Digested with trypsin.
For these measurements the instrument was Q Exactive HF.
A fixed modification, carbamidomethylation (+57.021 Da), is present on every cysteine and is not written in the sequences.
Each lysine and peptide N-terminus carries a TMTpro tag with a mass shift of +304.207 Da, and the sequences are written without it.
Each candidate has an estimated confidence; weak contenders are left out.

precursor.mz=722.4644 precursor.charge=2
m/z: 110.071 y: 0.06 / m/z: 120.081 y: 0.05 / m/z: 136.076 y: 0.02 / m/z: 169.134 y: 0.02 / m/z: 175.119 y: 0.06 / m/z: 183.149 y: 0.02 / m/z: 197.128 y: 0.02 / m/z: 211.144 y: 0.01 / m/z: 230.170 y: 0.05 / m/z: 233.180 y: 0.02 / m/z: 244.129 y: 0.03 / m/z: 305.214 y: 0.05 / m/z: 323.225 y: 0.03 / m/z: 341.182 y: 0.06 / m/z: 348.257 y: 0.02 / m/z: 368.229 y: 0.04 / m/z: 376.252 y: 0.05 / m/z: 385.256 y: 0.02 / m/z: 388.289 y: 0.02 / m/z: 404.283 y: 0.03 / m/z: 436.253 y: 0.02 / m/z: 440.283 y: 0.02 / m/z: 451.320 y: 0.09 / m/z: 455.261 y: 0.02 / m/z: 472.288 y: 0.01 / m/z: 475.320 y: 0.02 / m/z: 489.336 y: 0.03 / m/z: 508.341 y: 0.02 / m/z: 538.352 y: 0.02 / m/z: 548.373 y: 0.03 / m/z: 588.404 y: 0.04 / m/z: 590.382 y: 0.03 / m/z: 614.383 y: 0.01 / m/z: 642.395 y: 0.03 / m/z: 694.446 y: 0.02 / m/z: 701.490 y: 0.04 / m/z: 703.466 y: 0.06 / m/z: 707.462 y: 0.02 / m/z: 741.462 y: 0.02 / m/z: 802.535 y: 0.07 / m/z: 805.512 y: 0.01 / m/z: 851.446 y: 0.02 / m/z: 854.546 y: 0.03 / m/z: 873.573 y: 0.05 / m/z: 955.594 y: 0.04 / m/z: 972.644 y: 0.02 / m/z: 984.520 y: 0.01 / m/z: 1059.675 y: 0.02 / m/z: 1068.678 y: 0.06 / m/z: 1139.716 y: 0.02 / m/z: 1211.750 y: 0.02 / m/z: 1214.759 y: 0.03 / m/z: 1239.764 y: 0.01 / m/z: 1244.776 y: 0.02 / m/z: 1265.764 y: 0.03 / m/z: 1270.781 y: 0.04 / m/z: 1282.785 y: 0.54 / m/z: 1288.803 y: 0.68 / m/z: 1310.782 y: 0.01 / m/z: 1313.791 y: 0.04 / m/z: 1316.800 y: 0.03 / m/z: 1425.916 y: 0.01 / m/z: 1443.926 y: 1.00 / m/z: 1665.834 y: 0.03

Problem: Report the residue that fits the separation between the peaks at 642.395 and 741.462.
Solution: The residue matching the gap of 99.067 is valine (V), residue mass 99.068.

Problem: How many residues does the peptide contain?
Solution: 11 residues long.

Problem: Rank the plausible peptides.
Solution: ALTLVAVSPLR [very high, 99%]

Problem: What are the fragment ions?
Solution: [(175.119, "y1"), (385.256, "y3"), (472.288, "y4"), (642.395, "y6"), (741.462, "y7"), (854.546, "y8"), (955.594, "y9"), (1068.678, "y10"), (376.252, "b1"), (489.336, "b2"), (590.382, "b3"), (703.466, "b4"), (802.535, "b5"), (873.573, "b6"), (972.644, "b7"), (1059.675, "b8"), (368.229, "y3-NH3"), (455.261, "y4-NH3"), (348.257, "a1"), (1443.926, "p"), (305.214, "tag ion")]